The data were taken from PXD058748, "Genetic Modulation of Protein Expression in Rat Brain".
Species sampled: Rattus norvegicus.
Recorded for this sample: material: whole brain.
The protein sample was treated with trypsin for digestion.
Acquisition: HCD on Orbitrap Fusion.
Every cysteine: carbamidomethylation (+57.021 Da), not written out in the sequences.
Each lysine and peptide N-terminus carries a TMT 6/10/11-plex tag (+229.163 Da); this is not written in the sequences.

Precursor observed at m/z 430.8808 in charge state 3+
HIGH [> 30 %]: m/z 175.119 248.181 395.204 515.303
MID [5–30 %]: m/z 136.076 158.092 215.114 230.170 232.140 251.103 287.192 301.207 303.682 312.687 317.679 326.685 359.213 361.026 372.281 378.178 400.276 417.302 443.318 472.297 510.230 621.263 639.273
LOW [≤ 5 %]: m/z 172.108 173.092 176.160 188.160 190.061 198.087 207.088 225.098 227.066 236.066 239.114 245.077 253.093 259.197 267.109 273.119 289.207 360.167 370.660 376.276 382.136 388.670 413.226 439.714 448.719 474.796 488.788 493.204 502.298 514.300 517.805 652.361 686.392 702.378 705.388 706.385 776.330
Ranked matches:
* GLDHEDYGR (confidence 0.99)
Monoisotopic mass: 1289.6203 Da | Error: +0.2 ppm | Intensity explained: 68% | Bonds covered: 8 of 8 | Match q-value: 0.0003 | Order taken from the database: none
Explained peaks: y1 175.119, y2 232.140, y3 395.204, y4 510.230, y5 639.273, y6 776.330, y6^2 388.670, b1 287.192, b2 400.276, b3 515.303, b4 652.361, b4^2 326.685, b6^2 448.719, y1-17 158.092, y2-17 215.114, y3-17 378.178, y4-17 493.204, y5-18 621.263, b4-18^2 317.679, b6-18^2 439.714, a1 259.197, a2 372.281, int. DH-28 225.098, int. ED-18 227.066, int. HE-28 239.114, int. ED 245.077, int. DH 253.093, int. HE 267.109, int. DHE 382.136, Y immonium 136.076, whole tag 230.170